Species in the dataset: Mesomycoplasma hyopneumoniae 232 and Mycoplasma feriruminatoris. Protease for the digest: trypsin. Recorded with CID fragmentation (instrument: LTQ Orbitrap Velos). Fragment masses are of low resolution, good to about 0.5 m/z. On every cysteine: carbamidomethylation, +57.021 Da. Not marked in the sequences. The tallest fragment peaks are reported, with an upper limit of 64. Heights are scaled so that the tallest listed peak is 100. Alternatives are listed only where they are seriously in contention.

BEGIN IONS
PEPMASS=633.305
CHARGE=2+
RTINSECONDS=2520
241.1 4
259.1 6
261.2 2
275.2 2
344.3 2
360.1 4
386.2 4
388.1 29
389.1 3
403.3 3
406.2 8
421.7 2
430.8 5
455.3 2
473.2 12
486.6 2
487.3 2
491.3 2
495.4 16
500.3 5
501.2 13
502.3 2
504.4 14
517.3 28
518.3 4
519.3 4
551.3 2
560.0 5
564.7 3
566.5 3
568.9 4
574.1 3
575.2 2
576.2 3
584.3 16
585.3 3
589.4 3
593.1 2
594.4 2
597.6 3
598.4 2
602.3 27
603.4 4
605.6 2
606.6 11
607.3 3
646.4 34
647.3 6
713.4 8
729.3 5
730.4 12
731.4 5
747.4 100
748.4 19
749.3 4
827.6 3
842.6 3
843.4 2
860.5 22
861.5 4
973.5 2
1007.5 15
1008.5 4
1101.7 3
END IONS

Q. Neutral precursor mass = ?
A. From (m/z − 1.00728) × 2 we get 1264.595 Da.

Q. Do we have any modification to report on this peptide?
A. No reportable modification.

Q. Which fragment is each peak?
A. 275.2 -> y2 +QK; 403.3 -> y3 +Q; 517.3 -> y4 +N; 646.4 -> y5 +E; 747.4 -> y6 +T; 860.5 -> y7 +L; 430.8 -> y7^2; 1007.5 -> y8 +F; 504.4 -> y8^2; 568.9 -> y9^2 +E; 259.1 -> b2 +EE; 406.2 -> b3 +F; 519.3 -> b4 +L; 749.3 -> b6 +TE; 386.2 -> y3-NH3; 500.3 -> y4-NH3; 729.3 -> y6-H2O; 730.4 -> y6-NH3; 842.6 -> y7-H2O; 495.4 -> y8-H2O^2; 241.1 -> b2-H2O; 388.1 -> b3-H2O; 501.2 -> b4-H2O; 602.3 -> b5-H2O; 973.5 -> b8-H2O; 491.3 -> a4; 518.3 -> y4 iso1; 603.4 -> b5-H2O iso1; 647.3 -> y5 iso1; 748.4 -> y6 iso1; 861.5 -> y7 iso1; 1008.5 -> y8 iso1

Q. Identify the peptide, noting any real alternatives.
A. EEFLTENQQK
Estimated probability: 0.99

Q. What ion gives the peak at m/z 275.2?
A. It is y2 at m/z 275.2: the last 2 residues (QK), charge 1+.